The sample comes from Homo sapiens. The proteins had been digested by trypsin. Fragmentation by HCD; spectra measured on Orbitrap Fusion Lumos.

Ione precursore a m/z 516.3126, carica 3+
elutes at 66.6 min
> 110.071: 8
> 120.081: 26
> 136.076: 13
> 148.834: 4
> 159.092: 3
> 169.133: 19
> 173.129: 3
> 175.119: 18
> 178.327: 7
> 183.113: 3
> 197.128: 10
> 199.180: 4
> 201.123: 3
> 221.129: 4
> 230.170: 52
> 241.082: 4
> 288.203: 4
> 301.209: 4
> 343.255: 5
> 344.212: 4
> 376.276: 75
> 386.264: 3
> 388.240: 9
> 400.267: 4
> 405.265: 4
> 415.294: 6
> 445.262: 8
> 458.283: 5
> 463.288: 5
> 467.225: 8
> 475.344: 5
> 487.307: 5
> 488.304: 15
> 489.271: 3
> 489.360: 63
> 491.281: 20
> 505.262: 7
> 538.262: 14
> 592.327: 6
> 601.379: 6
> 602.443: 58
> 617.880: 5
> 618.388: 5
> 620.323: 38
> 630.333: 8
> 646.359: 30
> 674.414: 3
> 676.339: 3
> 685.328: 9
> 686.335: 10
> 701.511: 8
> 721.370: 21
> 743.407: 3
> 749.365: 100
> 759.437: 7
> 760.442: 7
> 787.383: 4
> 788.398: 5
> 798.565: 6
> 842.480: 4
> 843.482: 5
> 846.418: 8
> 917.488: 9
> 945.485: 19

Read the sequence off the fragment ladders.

Since the precursor at m/z 516.3126 has charge 3+, its neutral mass is 1545.916 Da.

Reading from the C-terminal end, the y series starts at water plus a proton (19.018):
y1 376.276: +357.258 = K(+229.16)
y2 489.360: +113.084 = L/I
y3 602.443: +113.083 = L/I
y4 701.511: +99.068 = V
y5 798.565: +97.054 = P
Between the last y ion and the whole peptide (MH+): 748.36 = unidentified residues

b series | from N-terminus | start H+ (1.007):
b ion 344.212: +343.205 = a mass that would fit N, or G + G, after taking off the terminal +229.16
b ion 491.281: +147.069 = F
b ion 620.323: +129.042 = E
b ion 749.365: +129.042 = E
b ion 846.418: +97.053 = P
b ion 945.485: +99.067 = V
Step from the final b ion to the whole peptide (MH+ - H2O): 583.43 = unidentified residues

That gives <gap 343.205>FEEPVLLK[TMT6plex]; these steps do not settle the rest. Read L as L or I.

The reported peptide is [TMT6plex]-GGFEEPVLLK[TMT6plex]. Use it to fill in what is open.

The gap of 343.205 is [TMT6plex]-GG, calculated 343.206.
The whole peptide comes to 1545.917 Da, against 1545.916 measured.

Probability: 99%
Assignments: {"F immonium": 120.081, "internal-PV-CO": 169.133, "internal-PV": 197.128, "intact tag": 230.170, "b2": 344.212, "y1": 376.276, "a3": 463.288, "y2": 489.360, "b3": 491.281, "a4": 592.327, "y3": 602.443, "b4": 620.323, "y4": 701.511, "a5": 721.370, "b5": 749.365, "y5": 798.565, "b6": 846.418, "a7": 917.488, "b7": 945.485}
Probably co-isolated: [TMT6plex]-LTSDLTFAYER/3 at m/z 515.61, with y1 175.119, y3 467.225, y4 538.262, b4 646.359, y5 685.328